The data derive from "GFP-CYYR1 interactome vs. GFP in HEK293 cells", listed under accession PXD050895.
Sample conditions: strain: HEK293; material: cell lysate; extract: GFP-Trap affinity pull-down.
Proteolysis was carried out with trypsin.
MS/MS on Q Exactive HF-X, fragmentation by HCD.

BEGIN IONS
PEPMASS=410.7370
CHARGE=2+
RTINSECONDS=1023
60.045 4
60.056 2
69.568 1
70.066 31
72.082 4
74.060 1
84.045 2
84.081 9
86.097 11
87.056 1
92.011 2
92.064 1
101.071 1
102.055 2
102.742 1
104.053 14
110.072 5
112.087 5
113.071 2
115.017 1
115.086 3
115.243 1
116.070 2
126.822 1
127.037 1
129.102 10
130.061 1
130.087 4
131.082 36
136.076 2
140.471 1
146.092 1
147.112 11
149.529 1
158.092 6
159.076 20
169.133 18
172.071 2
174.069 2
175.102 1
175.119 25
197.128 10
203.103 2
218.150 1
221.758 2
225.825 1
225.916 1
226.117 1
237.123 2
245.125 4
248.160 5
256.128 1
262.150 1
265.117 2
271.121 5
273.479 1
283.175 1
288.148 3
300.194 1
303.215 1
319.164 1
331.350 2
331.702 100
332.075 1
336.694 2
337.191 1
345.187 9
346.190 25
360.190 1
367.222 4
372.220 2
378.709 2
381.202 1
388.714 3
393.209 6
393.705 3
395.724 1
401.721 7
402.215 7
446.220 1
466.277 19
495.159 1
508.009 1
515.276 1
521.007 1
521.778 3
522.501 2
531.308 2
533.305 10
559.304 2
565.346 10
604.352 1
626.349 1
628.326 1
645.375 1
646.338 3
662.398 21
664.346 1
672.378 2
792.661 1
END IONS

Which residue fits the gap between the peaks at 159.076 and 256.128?
The gap comes to 97.052. The residue that fits is proline (P), residue mass 97.053.

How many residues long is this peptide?
Its length is 7 residues.

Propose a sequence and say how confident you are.
SAPVYKR - near certain

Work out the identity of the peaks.
60.05 [a1], 70.07 [immonium P], 72.08 [immonium V], 84.08 [immonium K-NH3], 112.09 [immonium R-NH3], 131.08 [a2], 136.08 [immonium Y], 158.09 [y1-NH3], 159.08 [b2], 169.13 [int(PV-CO)], 175.12 [y1], 197.13 [int(PV)], 256.13 [b3], 283.18 [y4^2], 303.22 [y2], 331.70 [y5^2], 360.19 [int(PVY)], 367.22 [y6^2], 466.28 [y3], 565.35 [y4], 645.38 [y5-NH3], 662.40 [y5]

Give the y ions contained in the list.
y1, y2, y3, y4, y5 and y6.

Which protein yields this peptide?
Exosome complex exonuclease RRP44 (DIS3, Q9Y2L1), residues 102 to 108.

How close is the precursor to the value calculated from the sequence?
The calculated m/z equals 410.7374; accordingly, the error equals -1.0 ppm.